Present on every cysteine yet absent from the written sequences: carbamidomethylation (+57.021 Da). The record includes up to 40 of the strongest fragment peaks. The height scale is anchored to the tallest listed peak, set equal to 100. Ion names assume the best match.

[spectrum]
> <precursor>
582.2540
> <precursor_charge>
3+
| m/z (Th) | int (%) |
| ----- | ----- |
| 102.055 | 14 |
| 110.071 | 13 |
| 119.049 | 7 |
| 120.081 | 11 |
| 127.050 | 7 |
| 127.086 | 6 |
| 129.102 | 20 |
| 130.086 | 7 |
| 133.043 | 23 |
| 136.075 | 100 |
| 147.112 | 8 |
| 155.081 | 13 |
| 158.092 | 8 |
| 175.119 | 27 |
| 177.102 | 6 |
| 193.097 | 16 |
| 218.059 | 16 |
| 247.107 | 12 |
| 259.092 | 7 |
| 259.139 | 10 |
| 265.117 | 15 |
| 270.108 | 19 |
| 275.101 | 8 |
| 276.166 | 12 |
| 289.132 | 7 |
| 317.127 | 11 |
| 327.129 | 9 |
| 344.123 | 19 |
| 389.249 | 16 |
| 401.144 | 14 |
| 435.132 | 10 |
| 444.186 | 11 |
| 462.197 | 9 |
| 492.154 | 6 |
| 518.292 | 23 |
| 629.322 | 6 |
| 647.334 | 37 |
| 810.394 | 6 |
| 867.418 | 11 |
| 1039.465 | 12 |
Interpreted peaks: 136.075 immonium Y; 647.334 y5+; 175.119 y1+; 518.292 y4+; 133.043 immonium C(cam); 270.108 int. PGD; 389.249 y3+; 218.059 int. CG; 265.117 a2+; 102.055 a1+; 155.081 int. PG; 276.166 y2+; 1039.465 y9+; 317.127 int. CGV; 867.418 y7+; 259.139 y2-NH3+; 435.132 b3-H2O+; 327.129 int. PGDG; 275.101 b2-H2O+; 158.092 y1-NH3+; 259.092 int. EE; 127.086 int. PG-CO; 629.322 y5-H2O+; 810.394 y6+; 492.154 b4-H2O+
Call: EYCGVPGDGYEELTR
Estimated confidence: 0.99
Modified residues: only the fixed ones
Elemental formula: C74H109N19O28S
Calculated monoisotopic mass: 1743.7410 Da
Protein's organism: Rattus norvegicus
Measured neutral mass: 1743.740 Da

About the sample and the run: Organism of origin: Rattus norvegicus. Experimental condition: method: nanoLC-MS/MS, data-dependent acquisition, label-free. The digesting enzyme was trypsin.